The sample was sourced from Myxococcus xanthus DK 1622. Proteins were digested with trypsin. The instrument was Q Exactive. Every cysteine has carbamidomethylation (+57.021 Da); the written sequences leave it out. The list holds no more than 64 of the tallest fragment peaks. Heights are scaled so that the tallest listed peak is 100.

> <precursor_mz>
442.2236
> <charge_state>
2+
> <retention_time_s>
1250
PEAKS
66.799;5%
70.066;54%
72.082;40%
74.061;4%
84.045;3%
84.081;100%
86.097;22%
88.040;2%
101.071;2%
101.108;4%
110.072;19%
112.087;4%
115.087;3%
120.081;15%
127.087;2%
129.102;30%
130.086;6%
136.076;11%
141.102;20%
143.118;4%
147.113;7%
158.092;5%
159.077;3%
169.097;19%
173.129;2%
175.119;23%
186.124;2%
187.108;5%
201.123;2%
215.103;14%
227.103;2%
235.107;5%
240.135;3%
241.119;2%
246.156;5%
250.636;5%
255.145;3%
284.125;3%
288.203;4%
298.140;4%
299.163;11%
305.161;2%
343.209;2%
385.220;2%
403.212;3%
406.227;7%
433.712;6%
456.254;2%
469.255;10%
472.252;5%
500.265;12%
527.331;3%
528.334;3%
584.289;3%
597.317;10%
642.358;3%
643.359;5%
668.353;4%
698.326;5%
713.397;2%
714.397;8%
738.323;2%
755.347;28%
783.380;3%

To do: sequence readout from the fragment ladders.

The precursor's neutral mass is 882.433 Da, given m/z 442.2236 and charge 2+.

y ladder (C-terminus first), start = water + proton (19.018):
y1 175.119: +156.101 = R
y3 469.255: +294.136 = a mass that would fit F + F
y4 584.289: +115.034 = D
y5 698.326: +114.037 = N
y6 755.347: +57.021 = G
Interval from the last y ion to the full peptide (MH+): 128.09 = K

The steps fix KGND[294.136 Da]R, where a mass stands for residues that they leave open.

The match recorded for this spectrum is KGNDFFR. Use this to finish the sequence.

FF accounts for the 294.136 gap (calc. 294.137).
Whole peptide: calculated 882.435 Da, measured 882.433.

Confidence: secure, 99%
Assignments:
ion	m/z
K-NH3 immonium	84.081
y6	755.347
y1	175.119
b2-NH3	169.097
F immonium	120.081
y3	469.255
prec-NH3^2	433.712
y5	698.326
y1-NH3	158.092
a1	101.108
R-NH3 immonium	112.087
y4	584.289
y2-NH3	305.161
y6-NH3	738.323
b2	186.124
D immonium	88.040
Likely interfering peptide: APADALAPR (2+), giving b3 240.135, y3 343.209, y5 527.331, y6 642.358, y7 713.397